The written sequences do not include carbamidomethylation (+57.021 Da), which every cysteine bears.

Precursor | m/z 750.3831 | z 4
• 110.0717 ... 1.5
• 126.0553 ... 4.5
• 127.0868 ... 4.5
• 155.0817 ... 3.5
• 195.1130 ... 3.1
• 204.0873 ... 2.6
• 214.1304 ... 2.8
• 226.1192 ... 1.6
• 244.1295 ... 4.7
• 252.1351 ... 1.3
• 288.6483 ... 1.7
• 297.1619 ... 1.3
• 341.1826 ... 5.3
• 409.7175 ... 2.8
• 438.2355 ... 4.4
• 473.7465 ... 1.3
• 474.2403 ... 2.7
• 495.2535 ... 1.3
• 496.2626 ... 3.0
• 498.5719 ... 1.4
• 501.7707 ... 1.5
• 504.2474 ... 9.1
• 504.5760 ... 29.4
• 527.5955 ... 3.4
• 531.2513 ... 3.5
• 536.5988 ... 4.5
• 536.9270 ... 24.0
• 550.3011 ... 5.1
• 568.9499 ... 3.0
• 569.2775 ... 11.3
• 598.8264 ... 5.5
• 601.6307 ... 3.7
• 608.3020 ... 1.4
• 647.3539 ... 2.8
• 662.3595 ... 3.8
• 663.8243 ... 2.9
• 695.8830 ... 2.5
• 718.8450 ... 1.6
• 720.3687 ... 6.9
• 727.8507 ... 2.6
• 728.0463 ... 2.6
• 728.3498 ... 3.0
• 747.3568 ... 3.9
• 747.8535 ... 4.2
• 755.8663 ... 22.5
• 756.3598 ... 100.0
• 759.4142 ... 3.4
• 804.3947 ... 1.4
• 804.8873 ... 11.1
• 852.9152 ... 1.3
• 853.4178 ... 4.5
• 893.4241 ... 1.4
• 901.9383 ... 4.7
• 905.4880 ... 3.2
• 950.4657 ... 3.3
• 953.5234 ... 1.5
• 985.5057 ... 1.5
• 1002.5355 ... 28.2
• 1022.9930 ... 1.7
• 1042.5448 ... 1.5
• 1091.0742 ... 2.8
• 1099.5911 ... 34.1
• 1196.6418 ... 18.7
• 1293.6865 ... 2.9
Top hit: GRPQGPPQQ[+0.9840]GGHQQGPPPPPPGKPQGPPPQ
ID confidence: uncertain
Lower-ranked matches: GRPQGPPQQGGHQ[+0.9840]QGPPPPPPGKPQGPPPQ - outside chance; GRPQGPPQ[+0.9840]QGGHQQGPPPPPPGKPQGPPPQ - outside chance
Source protein: Salivary acidic proline-rich phosphoprotein 1/2 (PRH1, P02810)
Protein positions: 123-152
Taxon: Homo sapiens
Observed mass: 2997.503 Da
Identified fragments, taking the likeliest candidate:
* 110.0717 = Imm-H
* 127.0868 = int. GP-CO
* 155.0817 = int. GP
* 195.1130 = int. PP
* 214.1304 = b2
* 226.1192 = y2-H2O
* 244.1295 = y2
* 252.1351 = int. GPP
* 288.6483 = b6-NH3^2+
* 297.1619 = b6^2+
* 341.1826 = y3
* 409.7175 = b8^2+
* 438.2355 = y4
* 474.2403 = b9^2+
* 495.2535 = y5
* 496.2626 = b5
* 501.7707 = y10^2+
* 504.5760 = b15^3+
* 536.9270 = b16^3+
* 550.3011 = y11^2+
* 569.2775 = b17^3+
* 598.8264 = y12^2+
* 601.6307 = b18^3+
* 647.3539 = y13^2+
* 663.8243 = b13^2+
* 695.8830 = y14^2+
* 718.8450 = b14-H2O^2+
* 720.3687 = y7
* 727.8507 = b14^2+
* 728.3498 = b14^2+ 13C
* 747.3568 = b15-H2O^2+
* 747.8535 = b15-NH3^2+
* 756.3598 = b15^2+
* 804.8873 = b16^2+
* 853.4178 = b17^2+
* 893.4241 = b18-NH3^2+
* 901.9383 = b18^2+
* 905.4880 = y9
* 950.4657 = b19^2+
* 985.5057 = y10-NH3
* 1002.5355 = y10
* 1099.5911 = y11
* 1196.6418 = y12
* 1293.6865 = y13

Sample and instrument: The sample was prepared from Homo sapiens. Recorded for this sample: material: stimulated saliva; extract: LysC and trypsin digest; method: nano-LC C18 reversed phase, Q Exactive HF, top12 DDA HCD. MS/MS fragmentation: HCD.